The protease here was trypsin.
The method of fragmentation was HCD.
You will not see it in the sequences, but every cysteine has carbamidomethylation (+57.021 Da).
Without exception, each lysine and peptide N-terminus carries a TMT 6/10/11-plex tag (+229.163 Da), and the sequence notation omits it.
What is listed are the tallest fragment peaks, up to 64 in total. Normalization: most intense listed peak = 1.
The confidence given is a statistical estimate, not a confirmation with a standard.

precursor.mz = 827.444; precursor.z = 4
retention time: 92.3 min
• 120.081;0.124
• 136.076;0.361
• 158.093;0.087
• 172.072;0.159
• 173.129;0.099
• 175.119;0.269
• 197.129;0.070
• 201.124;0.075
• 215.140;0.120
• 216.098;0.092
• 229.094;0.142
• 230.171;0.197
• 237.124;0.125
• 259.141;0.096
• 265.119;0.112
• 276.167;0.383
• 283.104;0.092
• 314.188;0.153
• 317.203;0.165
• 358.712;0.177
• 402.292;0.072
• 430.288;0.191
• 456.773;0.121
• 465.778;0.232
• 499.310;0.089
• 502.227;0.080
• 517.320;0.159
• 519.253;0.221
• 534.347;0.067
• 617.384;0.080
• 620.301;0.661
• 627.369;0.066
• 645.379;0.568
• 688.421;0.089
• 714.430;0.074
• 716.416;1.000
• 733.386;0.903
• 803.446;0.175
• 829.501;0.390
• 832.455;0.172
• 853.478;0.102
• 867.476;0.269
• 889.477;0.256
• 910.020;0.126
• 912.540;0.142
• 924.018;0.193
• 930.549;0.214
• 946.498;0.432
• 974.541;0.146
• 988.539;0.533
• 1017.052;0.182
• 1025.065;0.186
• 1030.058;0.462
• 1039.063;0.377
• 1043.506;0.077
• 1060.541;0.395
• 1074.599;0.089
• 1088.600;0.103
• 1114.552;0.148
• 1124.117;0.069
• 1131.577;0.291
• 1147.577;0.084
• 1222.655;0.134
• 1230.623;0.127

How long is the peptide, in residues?
28 residues in total.

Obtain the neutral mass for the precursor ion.
By the relation M = (m/z − 1.00728) × 4, M is 3305.747 Da.

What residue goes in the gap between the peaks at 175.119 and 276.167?
The step is 101.048; threonine (T) has residue mass 101.048 and matches it.

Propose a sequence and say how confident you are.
{"SISQAITYEINRQLETVANGGVITNETR": "99%"}

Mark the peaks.
175.12 -> y1 +R, 276.17 -> y2 +T, 519.25 -> y4 +NE, 620.30 -> y5 +T, 733.39 -> y6 +I, 832.46 -> y7 +V, 889.48 -> y8 +G, 946.50 -> y9 +G, 1060.54 -> y10 +N, 1131.58 -> y11 +A, 317.20 -> b1 +S, 430.29 -> b2 +I, 517.32 -> b3 +S, 645.38 -> b4 +Q, 716.42 -> b5 +A, 829.50 -> b6 +I, 930.55 -> b7 +T, 1222.66 -> b9 +YE, 803.45 -> b12 2+ +INR, 867.48 -> b13 2+ +Q, 924.02 -> b14 2+ +L, 988.54 -> b15 2+ +E, 1039.06 -> b16 2+ +T, 1088.60 -> b17 2+ +V, 1124.12 -> b18 2+ +A, 158.09 -> y1-NH3, 259.14 -> y2-NH3, 502.23 -> y4-NH3, 1043.51 -> y10-NH3, 1114.55 -> y11-NH3, 499.31 -> b3-H2O, 627.37 -> b4-H2O, 912.54 -> b7-H2O, 1030.06 -> b16-H2O 2+, 402.29 -> a2, 617.38 -> a4, 688.42 -> a5, 172.07 -> internal NG, 173.13 -> internal IS-CO, 197.13 -> internal IT-H2O, 201.12 -> internal IS, 215.14 -> internal IT, 216.10 -> internal SQ, 229.09 -> internal NGG, 237.12 -> internal TY-CO, 265.12 -> internal TY, 136.08 -> immonium Y, 230.17 -> cleaved tag

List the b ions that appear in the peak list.
b1, b2, b3, b4, b5, b6, b7, b9, b12, b13, b14, b15, b16, b17 and b18.

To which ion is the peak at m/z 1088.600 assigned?
The peak at m/z 1088.600 comes from b17 2+, that is, the first 17 residues (SISQAITYEINRQLETV), charge 2+.